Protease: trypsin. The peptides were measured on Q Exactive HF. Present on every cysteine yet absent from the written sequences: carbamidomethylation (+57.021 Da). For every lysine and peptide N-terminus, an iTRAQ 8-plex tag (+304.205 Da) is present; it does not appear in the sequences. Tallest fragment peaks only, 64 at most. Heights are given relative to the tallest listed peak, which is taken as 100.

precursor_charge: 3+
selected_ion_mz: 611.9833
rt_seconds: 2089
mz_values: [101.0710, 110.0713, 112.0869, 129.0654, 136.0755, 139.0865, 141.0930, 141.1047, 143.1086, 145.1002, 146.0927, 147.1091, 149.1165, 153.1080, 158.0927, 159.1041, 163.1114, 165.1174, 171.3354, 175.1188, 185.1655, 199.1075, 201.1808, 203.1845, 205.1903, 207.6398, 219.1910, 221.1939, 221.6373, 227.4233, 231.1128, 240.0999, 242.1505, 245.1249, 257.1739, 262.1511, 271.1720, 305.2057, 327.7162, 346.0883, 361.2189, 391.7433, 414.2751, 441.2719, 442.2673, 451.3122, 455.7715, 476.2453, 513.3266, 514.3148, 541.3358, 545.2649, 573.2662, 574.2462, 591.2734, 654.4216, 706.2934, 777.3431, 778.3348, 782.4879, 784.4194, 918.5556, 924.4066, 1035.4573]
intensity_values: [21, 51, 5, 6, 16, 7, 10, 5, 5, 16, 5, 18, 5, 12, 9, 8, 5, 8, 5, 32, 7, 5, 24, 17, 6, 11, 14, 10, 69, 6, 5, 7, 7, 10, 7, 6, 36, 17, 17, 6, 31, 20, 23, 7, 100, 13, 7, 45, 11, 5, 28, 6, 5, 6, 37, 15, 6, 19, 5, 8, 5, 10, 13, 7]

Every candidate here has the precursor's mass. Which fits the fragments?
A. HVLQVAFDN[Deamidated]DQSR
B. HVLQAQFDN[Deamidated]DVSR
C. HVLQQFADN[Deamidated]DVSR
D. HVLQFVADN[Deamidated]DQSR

Candidate C, HVLQQFADN[Deamidated]DVSR. b and y ions with a match: 11 for A, 14 for B, 17 for C and 10 for D.

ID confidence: 0.99
Peak labels: 101.0710: imm Q, 110.0713: imm H, 112.0869: imm R-NH3, 158.0927: y1-NH3, 175.1188: y1, 221.6373: b1 2+, 242.1505: int. LQ, 245.1249: y2-NH3, 262.1511: y2, 271.1720: b2 2+, 327.7162: b3 2+, 346.0883: int. DN[Deamidated]D, 361.2189: y3, 391.7433: b4 2+, 414.2751: a1, 442.2673: b1, 455.7715: b5 2+, 476.2453: y4, 541.3358: b2, 573.2662: y5-H2O, 574.2462: y5-NH3, 591.2734: y5, 654.4216: b3, 706.2934: y6, 777.3431: y7, 782.4879: b4, 924.4066: y8, 1035.4573: y9-NH3